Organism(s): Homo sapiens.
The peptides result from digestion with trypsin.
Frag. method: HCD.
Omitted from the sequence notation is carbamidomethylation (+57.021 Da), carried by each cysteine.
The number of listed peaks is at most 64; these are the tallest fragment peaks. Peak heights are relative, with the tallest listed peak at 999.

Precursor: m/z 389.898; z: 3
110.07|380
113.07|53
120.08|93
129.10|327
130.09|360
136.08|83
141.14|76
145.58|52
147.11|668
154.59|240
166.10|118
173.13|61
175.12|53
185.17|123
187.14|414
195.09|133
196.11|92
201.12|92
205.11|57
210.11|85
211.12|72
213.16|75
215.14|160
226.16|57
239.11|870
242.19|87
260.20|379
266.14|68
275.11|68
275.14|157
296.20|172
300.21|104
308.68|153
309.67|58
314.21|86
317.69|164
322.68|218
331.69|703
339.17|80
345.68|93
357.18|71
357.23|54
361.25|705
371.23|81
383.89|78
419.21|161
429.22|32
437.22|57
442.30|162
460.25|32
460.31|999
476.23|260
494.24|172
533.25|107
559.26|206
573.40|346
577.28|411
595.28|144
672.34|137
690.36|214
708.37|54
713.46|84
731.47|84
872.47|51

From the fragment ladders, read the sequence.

The 3+ precursor ion, m/z 389.898, has neutral mass 1166.672 Da.

y ladder from the C-terminus, baseline water + proton = 19.018:
y1 147.11: +128.09 = K
y2 260.20: +113.09 = L/I
y3 361.25: +101.05 = T
y4 460.31: +99.06 = V
y5 573.40: +113.09 = L/I
y7 731.47: +158.07 = possibly A + S, or G + T
Difference between MH+ and the last y ion: 436.21 = an open gap

b ions, from the N-terminus, starting at a proton (1.007):
b2 239.11: +238.10 = possibly H + T
b4 437.22: +198.11 = possibly P + T
b5 494.24: +57.02 = G
b6 595.28: +101.04 = T
b7 708.37: +113.09 = L/I

These steps get as far as {238.10}{198.11}GTLVTLK, leaving the gaps open. L is written for L/I.

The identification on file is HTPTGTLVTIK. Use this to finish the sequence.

238.10 Da is HT, whose residues add up to 238.107.
198.11 Da is PT, whose residues add up to 198.100.
Peptide mass: 1166.666 Da (calculated).

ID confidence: 99%
Explained peaks:
| m/z | ion |
|---|---|
| 110.07 | Imm-H |
| 129.10 | y1-H2O |
| 130.09 | y1-NH3 |
| 147.11 | y1 |
| 173.13 | internal VT-CO |
| 185.17 | internal LV-CO |
| 187.14 | internal TL-CO |
| 201.12 | internal VT |
| 210.11 | b4-H2O²⁺ |
| 211.12 | a2 |
| 213.16 | internal LV |
| 215.14 | internal TL |
| 239.11 | b2 |
| 242.19 | y2-H2O |
| 260.20 | y2 |
| 296.20 | internal TLV-H2O |
| 314.21 | internal TLV |
| 345.68 | b7-H2O²⁺ |
| 357.18 | internal TPTG |
| 357.23 | y7-H2O²⁺ |
| 361.25 | y3 |
| 371.23 | internal GTLV |
| 383.89 | prec-H2O³⁺ |
| 419.21 | b4-H2O |
| 437.22 | b4 |
| 442.30 | y4-H2O |
| 460.31 | y4 |
| 476.23 | b5-H2O |
| 494.24 | b5 |
| 573.40 | y5 |
| 577.28 | b6-H2O |
| 595.28 | b6 |
| 690.36 | b7-H2O |
| 708.37 | b7 |
| 713.46 | y7-H2O |
| 731.47 | y7 |